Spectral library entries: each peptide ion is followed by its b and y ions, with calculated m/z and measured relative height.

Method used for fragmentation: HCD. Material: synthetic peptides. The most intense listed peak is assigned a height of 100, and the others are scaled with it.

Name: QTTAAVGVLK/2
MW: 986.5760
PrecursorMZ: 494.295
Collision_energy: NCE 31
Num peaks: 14
147.113 100 y_1+
230.114 14 b_2+
260.197 41 y_2+
329.218 4 y_7++
359.265 4 y_3+
379.742 5 y_8++
416.287 57 y_4+
430.266 1 y_9++
515.355 36 y_5+
586.392 64 y_6+
657.429 38 y_7+
728.394 2 b_8+
758.477 54 y_8+
859.525 9 y_9+

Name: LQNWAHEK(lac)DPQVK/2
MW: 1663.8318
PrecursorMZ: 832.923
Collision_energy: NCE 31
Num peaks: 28
147.113 17 y_1+
242.150 46 b_2+
246.181 21 y_2+
356.193 44 b_3+
374.240 1 y_3+
471.293 100 y_4+
526.772 3 y_8++
540.267 1 b_8++
542.272 9 b_4+
562.291 10 y_9++
586.320 6 y_5+
597.781 7 b_9++
655.330 7 y_10++
710.336 12 b_11++
712.352 12 y_11++
750.368 11 b_6+
776.381 4 y_12++
786.436 9 y_6+
879.411 3 b_7+
915.478 3 y_7+
1052.537 18 y_8+
1079.527 7 b_8+
1123.574 8 y_9+
1194.554 41 b_9+
1309.654 4 y_10+
1419.665 6 b_11+
1423.696 3 y_11+
1518.734 2 b_12+

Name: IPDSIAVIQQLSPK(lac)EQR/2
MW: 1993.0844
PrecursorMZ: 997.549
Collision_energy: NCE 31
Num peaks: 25
175.119 84 y_1+
211.144 30 b_2+
303.178 45 y_2+
326.171 40 b_3+
413.203 67 b_4+
432.220 14 y_3+
526.287 46 b_5+
597.324 83 b_6+
632.336 4 y_4+
696.393 41 b_7+
729.389 99 y_5+
809.477 18 b_8+
816.421 100 y_6+
892.481 22 y_15++
929.505 41 y_7+
941.007 7 y_16++
1057.564 58 y_8+
1065.594 22 b_10+
1185.622 89 y_9+
1298.706 91 y_10+
1397.775 38 y_11+
1468.812 32 y_12+
1581.896 6 y_13+
1668.928 11 y_14+
1783.955 5 y_15+

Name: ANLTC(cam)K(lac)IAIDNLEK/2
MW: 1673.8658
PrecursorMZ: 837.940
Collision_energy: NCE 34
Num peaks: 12
147.113 44 y_1+
186.087 100 b_2+
276.155 22 y_2+
299.171 26 b_3+
389.239 10 y_3+
400.219 18 b_4+
503.282 32 y_4+
618.309 40 y_5+
731.393 34 y_6+
802.430 85 y_7+
915.515 60 y_8+
1115.631 22 y_9+

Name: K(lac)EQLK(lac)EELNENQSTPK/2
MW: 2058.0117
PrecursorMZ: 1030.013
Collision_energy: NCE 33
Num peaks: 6
147.113 2 y_1+
244.166 2 y_2+
330.166 2 b_2+
432.245 4 y_4+
1030.516 100 y_9+
1385.679 87 b_10+

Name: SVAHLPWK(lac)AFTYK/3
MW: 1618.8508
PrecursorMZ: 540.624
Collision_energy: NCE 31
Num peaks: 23
147.113 100 y_1+
187.108 26 b_2+
206.116 3 y_3++
258.145 34 b_3+
310.176 41 y_2+
315.168 12 y_5++
395.204 90 b_4+
415.226 28 y_6++
508.288 81 b_5+
531.790 27 b_9++
556.792 15 y_8++
558.292 35 y_4+
605.341 12 b_6+
613.334 2 y_9++
629.329 77 y_5+
717.382 15 y_11++
737.380 6 b_12++
791.420 20 b_7+
829.445 36 y_6+
1015.525 1 y_7+
1062.573 3 b_9+
1112.578 50 y_8+
1225.662 7 y_9+

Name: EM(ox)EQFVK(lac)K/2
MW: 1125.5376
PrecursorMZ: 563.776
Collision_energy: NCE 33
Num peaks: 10
147.113 51 y_1+
277.085 13 b_2+
347.229 100 y_2+
446.297 36 y_3+
593.366 57 y_4+
721.424 19 y_5+
780.323 2 b_6+
850.467 55 y_6+
980.439 3 b_7+
997.502 2 y_7+

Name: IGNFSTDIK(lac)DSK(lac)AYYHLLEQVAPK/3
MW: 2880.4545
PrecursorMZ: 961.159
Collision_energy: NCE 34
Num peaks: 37
147.113 16 y_1+
171.113 18 b_2+
244.166 100 y_2+
285.156 63 b_3+
315.203 34 y_3+
414.271 8 y_4+
432.224 10 b_4+
517.803 5 y_9++
519.256 5 b_5+
542.330 10 y_5+
599.335 2 y_10++
671.372 14 y_6+
680.867 1 y_11++
716.385 5 y_12++
735.331 5 b_7+
784.456 17 y_7+
816.443 4 y_13++
848.415 3 b_8+
859.959 11 y_14++
897.540 13 y_8+
917.473 15 y_15++
1017.531 22 y_16++
1034.599 26 y_9+
1048.531 4 b_9+
1074.073 8 y_17++
1131.586 6 y_18++
1163.558 4 b_10+
1182.110 10 y_19++
1197.663 19 y_10+
1225.626 14 y_20++
1250.590 6 b_11+
1299.160 3 y_21++
1360.726 19 y_11+
1431.763 20 y_12+
1631.879 5 y_13+
1718.911 7 y_14+
1833.938 11 y_15+

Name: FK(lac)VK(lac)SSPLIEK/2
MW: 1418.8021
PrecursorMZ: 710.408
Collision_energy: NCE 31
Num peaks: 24
147.113 18 y_1+
276.155 18 y_2+
300.192 20 y_5++
348.192 100 b_2+
387.224 4 y_7++
389.239 9 y_3+
411.224 4 b_6++
447.260 33 b_3+
459.750 1 b_7++
502.324 1 y_4+
536.816 4 y_9++
599.376 29 y_5+
636.874 5 y_10++
647.376 7 b_4+
686.408 19 y_6+
734.408 1 b_5+
773.440 39 y_7+
821.440 3 b_6+
918.493 1 b_7+
973.556 48 y_8+
1031.577 2 b_8+
1072.625 57 y_9+
1144.661 1 b_9+
1272.741 1 y_10+

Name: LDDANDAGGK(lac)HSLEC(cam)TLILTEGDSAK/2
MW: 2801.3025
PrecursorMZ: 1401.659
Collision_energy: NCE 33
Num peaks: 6
147.113 35 y_1+
305.182 56 y_3+
477.230 76 y_5+
606.273 44 y_6+
707.321 62 y_7+
820.405 100 y_8+

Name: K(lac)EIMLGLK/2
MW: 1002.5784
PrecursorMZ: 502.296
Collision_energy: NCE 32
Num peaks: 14
147.113 51 y_1+
260.197 15 y_2+
317.218 43 y_3+
330.166 61 b_2+
344.191 1 b_5++
429.244 3 b_7++
430.302 24 y_4+
443.250 30 b_3+
561.343 43 y_5+
574.291 4 b_4+
674.427 100 y_6+
687.375 1 b_5+
803.470 53 y_7+
857.480 1 b_7+

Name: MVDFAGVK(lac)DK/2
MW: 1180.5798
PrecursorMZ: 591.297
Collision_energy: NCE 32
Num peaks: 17
147.113 37 y_1+
231.116 45 b_2+
262.140 14 y_2+
346.143 39 b_3+
418.729 3 y_7++
462.256 39 y_3+
476.243 2 y_8++
493.212 2 b_4+
525.777 2 y_9++
561.324 9 y_4+
618.346 35 y_5+
621.270 2 b_6+
689.383 47 y_6+
836.451 38 y_7+
920.455 3 b_8+
951.478 100 y_8+
1050.547 17 y_9+